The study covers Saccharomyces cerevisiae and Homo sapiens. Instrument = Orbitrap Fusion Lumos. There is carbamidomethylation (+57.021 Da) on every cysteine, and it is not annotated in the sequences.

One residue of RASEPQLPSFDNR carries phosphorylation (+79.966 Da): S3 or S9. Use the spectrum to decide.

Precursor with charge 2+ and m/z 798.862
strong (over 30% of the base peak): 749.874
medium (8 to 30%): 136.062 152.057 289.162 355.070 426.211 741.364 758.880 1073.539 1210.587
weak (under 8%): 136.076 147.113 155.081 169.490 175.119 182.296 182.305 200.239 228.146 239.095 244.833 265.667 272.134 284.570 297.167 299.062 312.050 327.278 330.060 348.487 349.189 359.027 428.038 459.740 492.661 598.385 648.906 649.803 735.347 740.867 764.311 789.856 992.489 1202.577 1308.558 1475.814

The answer is S3, corresponding to RAS(+79.97)EPQLPSFDNR. Localization to S3 is in line with y6 at 735.347, y9 at 1073.539 and y10 at 1202.577; localization to S9 is not.

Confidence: 0.99
Identified fragments: 175.119 [y1] | 228.146 [b2] | 272.134 [y2-NH3] | 289.162 [y2] | 297.167 [b3-H3PO4] | 426.211 [b4-H3PO4] | 735.347 [y6] | 749.874 [parent-H3PO4^2] | 789.856 [parent-H2O^2] | 1073.539 [y9] | 1202.577 [y10] | 1210.587 [b11-H3PO4] | 1308.558 [b11]